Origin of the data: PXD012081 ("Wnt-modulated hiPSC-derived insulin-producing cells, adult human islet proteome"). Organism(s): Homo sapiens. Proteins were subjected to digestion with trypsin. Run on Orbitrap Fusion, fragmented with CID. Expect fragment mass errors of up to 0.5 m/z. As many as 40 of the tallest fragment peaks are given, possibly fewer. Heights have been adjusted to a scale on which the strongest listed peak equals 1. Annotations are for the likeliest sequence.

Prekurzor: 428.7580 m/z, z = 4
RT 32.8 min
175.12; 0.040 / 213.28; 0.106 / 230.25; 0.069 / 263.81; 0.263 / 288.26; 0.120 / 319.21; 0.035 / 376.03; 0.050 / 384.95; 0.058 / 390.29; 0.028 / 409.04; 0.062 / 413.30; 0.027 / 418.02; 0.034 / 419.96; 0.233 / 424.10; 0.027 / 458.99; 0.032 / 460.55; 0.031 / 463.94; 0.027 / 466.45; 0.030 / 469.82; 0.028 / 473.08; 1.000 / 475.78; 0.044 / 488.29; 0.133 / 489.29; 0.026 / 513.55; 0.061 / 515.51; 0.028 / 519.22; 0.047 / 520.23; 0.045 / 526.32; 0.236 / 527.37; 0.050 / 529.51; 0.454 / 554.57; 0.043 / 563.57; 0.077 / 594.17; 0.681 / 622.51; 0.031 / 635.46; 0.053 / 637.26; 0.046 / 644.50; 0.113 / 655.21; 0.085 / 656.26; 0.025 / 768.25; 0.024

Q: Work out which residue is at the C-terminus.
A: The residue is arginine (R).

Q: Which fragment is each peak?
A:
- y1 +R, 175.12
- y2 +I, 288.26
- y4 +TH, 526.32
- y4^2, 263.81
- y5 +E, 655.21
- y6^2 +L, 384.95
- y7^2 +K[+229.1629], 563.57
- b2 +[+229.1629]-EE, 488.29
- b4^2 +VK[+229.1629], 473.08
- b5^2 +L, 529.51
- b6^2 +E, 594.17
- b7^2 +T, 644.50
- y3^2 or y5-H2O^3, 213.28
- b2 M+1, 489.29
- y4 M+1, 527.37
- y5 M+1, 656.26

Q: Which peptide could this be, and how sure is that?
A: [+229.1629]-EEVK[+229.1629]LETHIR
Confidence in the match: secure

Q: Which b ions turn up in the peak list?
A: b2, b4, b5, b6 and b7.

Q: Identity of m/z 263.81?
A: The signal at m/z 263.81 corresponds to y4^2, namely the last 4 residues (THIR), charge 2+.